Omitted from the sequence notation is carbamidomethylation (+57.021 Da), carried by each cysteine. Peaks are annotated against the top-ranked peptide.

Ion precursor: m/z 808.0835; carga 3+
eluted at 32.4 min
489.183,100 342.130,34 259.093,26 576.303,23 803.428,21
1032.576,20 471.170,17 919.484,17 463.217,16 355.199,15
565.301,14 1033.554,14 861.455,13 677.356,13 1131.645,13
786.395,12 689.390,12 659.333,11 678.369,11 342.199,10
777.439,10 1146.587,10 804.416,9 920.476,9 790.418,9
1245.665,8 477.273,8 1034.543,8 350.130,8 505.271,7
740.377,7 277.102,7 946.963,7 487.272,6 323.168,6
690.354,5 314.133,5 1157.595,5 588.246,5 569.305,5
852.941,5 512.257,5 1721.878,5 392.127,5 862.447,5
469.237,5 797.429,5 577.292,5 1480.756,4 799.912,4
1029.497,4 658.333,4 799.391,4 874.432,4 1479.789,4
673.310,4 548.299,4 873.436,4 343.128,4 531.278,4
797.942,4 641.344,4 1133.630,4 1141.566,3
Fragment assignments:
489.183: y4
342.130: internal PDE
259.093: y2-H2O
576.303: b5
803.428: b7
471.170: y4-H2O
463.217: internal IDYA
355.199: internal PEK
861.455: b15^2+
677.356: internal PEKPPQ
786.395: b7-NH3
689.390: b6
342.199: b3
1146.587: y20-NH3^2+
505.271: b4
277.102: y2
323.168: internal PPQ
588.246: y5
852.941: b15-NH3^2+
1721.878: b15
392.127: y3
469.237: internal NPEK
1479.789: b13
Candidate sequences:
1) IIDYALNPEKPPQIEIVPDEE: medium
2) IIDYALNPEKPPQLEIVPDEE: very low
Observed mass: 2421.229 Da

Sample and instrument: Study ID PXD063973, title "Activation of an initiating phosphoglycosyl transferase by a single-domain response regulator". Species of origin: Myxococcus xanthus DK 1622. Conditions of this sample: strain: DK1622 background; material: cells. enzyme=trypsin. Instrument: Orbitrap Exploris 480, HCD.